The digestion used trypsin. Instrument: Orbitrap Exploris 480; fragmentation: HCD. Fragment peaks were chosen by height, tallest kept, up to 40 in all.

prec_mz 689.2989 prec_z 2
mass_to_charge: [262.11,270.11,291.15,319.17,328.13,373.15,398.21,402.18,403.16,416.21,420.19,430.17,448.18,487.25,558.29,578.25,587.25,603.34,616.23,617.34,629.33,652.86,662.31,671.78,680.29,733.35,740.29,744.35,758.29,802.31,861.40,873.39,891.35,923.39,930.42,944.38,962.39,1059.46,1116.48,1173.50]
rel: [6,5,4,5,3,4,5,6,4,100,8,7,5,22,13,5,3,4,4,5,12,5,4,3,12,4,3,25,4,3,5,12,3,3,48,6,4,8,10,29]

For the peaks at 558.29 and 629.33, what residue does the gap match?
The interval measures 71.04 and matches alanine (A), residue mass 71.04.

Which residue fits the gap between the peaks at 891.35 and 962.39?
Delta = 71.04; match: alanine (A) (residue mass 71.04).

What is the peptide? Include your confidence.
GFGGEGEDAAAPGDK
P(correct): 0.99
Other possibilities: none

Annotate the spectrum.
270.11 [int(PGD)], 398.21 [y4-18], 416.21 [y4], 420.19 [a5], 430.17 [b5-18], 448.18 [b5], 487.25 [y5], 558.29 [y6], 578.25 [y13-18^2], 587.25 [y13^2], 616.23 [b7-18], 629.33 [y7], 680.29 [prec-18^2], 744.35 [y8], 873.39 [y9], 891.35 [b10], 930.42 [y10], 944.38 [b11-18], 962.39 [b11], 1173.50 [y13]

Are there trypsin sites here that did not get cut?
Zero missed sites.

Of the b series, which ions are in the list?
b5, b10 and b11.

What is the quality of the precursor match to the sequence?
The error is -0.9 ppm, given a calculated m/z of 689.2995.